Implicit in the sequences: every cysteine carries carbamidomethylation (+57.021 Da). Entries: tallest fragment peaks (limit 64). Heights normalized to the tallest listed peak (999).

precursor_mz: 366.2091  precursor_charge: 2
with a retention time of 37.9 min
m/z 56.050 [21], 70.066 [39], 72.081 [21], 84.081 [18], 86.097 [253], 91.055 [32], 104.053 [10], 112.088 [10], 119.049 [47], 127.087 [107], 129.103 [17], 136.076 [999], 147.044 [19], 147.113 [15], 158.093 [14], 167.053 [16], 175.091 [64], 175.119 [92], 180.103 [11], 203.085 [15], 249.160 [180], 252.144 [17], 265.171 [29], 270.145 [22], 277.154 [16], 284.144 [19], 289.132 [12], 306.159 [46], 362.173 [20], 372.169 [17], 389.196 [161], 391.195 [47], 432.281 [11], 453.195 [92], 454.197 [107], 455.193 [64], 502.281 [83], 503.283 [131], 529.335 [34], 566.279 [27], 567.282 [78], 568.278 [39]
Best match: AMPTALK
Match confidence: 0.85
Runners-up: none
Calculated mass: 730.4047 Da
Error: -1.5 ppm
Intensity explained: 16%
Bonds covered: 3 of 6
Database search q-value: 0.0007
Observed mass: 730.404 Da
Peak assignments:
  70.066 P immonium
  84.081 K-NH3 immonium
  86.097 L/I immonium
  104.053 M immonium
  129.103 y1-H2O
  147.113 y1
  175.091 a2
  203.085 b2
  265.171 y5^2+
  432.281 y4
  529.335 y5

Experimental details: Organism of origin: Segatella baroniae B14. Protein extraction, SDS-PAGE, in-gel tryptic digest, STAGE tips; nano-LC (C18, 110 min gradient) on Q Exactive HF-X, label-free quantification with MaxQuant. Sample details: strain: B14; material: cells; medium: M2-B. Proteolysis: trypsin. Fragmentation by HCD.